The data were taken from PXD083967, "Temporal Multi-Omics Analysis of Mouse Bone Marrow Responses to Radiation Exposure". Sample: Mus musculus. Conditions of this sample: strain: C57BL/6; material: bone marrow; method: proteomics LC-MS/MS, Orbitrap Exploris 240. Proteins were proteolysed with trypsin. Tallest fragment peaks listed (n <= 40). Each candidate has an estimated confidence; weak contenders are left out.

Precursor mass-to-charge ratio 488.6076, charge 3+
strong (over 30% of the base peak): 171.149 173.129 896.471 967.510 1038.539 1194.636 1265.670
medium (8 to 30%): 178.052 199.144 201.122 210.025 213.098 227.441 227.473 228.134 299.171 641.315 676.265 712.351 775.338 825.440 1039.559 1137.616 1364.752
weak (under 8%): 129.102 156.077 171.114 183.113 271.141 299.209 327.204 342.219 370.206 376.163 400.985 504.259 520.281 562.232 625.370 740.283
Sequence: VVAGVAAALAHKYH[Carbamidomethyl], leaning
Measured neutral mass: 1462.801 Da
Marked peaks:
171.114  int. VA
171.149  a2
199.144  b2
213.098  y1
228.134  int. VAG
299.171  int. AGVA
299.209  a4
327.204  b4
376.163  y2
504.259  y3
641.315  y4
712.351  y5
825.440  y6
896.471  y7
967.510  y8
1038.539  y9
1137.616  y10
1194.636  y11
1265.670  y12
1364.752  y13